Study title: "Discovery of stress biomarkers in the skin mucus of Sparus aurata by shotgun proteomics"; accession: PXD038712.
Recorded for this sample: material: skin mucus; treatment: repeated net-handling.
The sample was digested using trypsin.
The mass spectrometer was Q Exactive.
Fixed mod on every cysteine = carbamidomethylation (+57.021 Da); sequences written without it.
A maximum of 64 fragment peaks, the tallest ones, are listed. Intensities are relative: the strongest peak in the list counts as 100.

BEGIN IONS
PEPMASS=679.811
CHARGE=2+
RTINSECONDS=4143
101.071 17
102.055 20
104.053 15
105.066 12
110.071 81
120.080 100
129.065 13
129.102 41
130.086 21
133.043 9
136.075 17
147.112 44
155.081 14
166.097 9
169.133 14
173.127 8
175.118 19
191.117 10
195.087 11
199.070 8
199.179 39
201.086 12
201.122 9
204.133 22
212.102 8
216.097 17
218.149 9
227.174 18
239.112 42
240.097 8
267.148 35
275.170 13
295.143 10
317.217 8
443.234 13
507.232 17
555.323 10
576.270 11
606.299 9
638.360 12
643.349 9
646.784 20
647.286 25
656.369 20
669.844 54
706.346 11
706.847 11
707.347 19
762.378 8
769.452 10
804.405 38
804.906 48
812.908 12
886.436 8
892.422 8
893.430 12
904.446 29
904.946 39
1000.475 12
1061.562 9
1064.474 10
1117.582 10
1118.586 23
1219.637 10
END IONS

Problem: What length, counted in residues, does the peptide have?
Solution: 11 residues.

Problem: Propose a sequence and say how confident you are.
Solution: FFNDQTVGQM(+15.99)R
Estimated probability: 0.99

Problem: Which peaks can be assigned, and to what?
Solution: {"imm(Q)": 101.07, "imm(M)": 104.05, "imm(F)": 120.08, "y1": 175.12, "a2": 267.15, "b2": 295.14, "y4-CH4SO": 443.23, "y4": 507.23, "y5": 606.30, "y6-CH4SO": 643.35, "y6": 707.35, "y8-CH4SO": 886.44, "y9-CH4SO": 1000.48, "y9": 1064.47}

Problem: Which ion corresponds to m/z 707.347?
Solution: The m/z 707.347 peak is y6, meaning the last 6 residues (TVGQMR), charge 1+.

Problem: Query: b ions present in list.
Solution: b2.